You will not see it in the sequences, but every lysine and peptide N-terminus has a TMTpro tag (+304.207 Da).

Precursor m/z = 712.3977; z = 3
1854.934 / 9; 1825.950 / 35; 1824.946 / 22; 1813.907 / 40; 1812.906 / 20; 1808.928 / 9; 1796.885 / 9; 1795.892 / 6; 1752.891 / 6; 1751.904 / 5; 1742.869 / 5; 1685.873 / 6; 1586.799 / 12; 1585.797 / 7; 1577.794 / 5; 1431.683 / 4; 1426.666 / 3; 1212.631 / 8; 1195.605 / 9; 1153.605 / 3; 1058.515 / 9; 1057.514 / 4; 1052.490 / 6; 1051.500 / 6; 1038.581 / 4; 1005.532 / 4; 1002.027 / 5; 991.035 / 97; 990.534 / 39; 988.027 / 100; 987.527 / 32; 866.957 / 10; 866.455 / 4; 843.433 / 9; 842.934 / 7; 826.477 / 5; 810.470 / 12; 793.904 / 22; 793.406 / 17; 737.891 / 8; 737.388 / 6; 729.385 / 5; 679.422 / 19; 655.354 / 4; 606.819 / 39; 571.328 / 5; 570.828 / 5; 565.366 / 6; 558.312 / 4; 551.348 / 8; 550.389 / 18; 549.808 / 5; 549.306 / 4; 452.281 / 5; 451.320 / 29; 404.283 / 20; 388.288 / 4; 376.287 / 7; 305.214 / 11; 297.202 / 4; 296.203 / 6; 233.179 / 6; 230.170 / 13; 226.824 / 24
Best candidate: VFQFRDDIMEVK
Estimated confidence: firm
Elemental formula: C85[13C]14H157N19[15N]4O26S
Monoisotopic mass: 2134.1742 Da
Precursor error: -1.4 ppm
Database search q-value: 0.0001
Source protein: S1 motif domain-containing protein (Bd0954, Q6MPA5)
Taxon: Bdellovibrio bacteriovorus
Interpreted peaks:
1854.934 / 9 (?); 1825.950 / 35 (?); 1824.946 / 22 (?); 1813.907 / 40 (?); 1812.906 / 20 (?); 1808.928 / 9 (?); 1796.885 / 9 (?); 1795.892 / 6 (?); 1752.891 / 6 (?); 1751.904 / 5 (?); 1742.869 / 5 (?); 1685.873 / 6 (?); 1586.799 / 12 (b10 M+1); 1585.797 / 7 (b10); 1577.794 / 5 (?); 1431.683 / 4 (?); 1426.666 / 3 (?); 1212.631 / 8 (b7); 1195.605 / 9 (b7-NH3); 1153.605 / 3 (y7); 1058.515 / 9 (?); 1057.514 / 4 (?); 1052.490 / 6 (?); 1051.500 / 6 (?); 1038.581 / 4 (y6); 1005.532 / 4 (?); 1002.027 / 5 (?); 991.035 / 97 (?); 990.534 / 39 (?); 988.027 / 100 (?); 987.527 / 32 (?); 866.957 / 10 (?); 866.455 / 4 (y11 2+); 843.433 / 9 (b11 2+ M+1); 842.934 / 7 (b11 2+); 826.477 / 5 (b4); 810.470 / 12 (y4); 793.904 / 22 (b10 2+ M+1); 793.406 / 17 (b10 2+); 737.891 / 8 (?); 737.388 / 6 (?); 729.385 / 5 (?); 679.422 / 19 (?); 655.354 / 4 (y8 2+); 606.819 / 39 (b7 2+); 571.328 / 5 (?); 570.828 / 5 (?); 565.366 / 6 (?); 558.312 / 4 (?); 551.348 / 8 (b2); 550.389 / 18 (y2); 549.808 / 5 (b6 2+ M+1); 549.306 / 4 (b6 2+); 452.281 / 5 (?); 451.320 / 29 (y1); 404.283 / 20 (b1); 388.288 / 4 (?); 376.287 / 7 (a1); 305.214 / 11 (intact tag); 297.202 / 4 (?); 296.203 / 6 (?); 233.179 / 6 (?); 230.170 / 13 (?); 226.824 / 24 (?)

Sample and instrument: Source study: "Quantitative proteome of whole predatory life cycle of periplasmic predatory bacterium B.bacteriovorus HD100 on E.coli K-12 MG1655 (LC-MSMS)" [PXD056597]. The origin of the sample is Bdellovibrio bacteriovorus HD100. Sample details: strain: HD100 and K-12 MG1655; material: cell pellet; genotype: wild type; medium: Ca/HEPES buffer. Proteins were proteolysed with trypsin. The instrument was Orbitrap Fusion Lumos.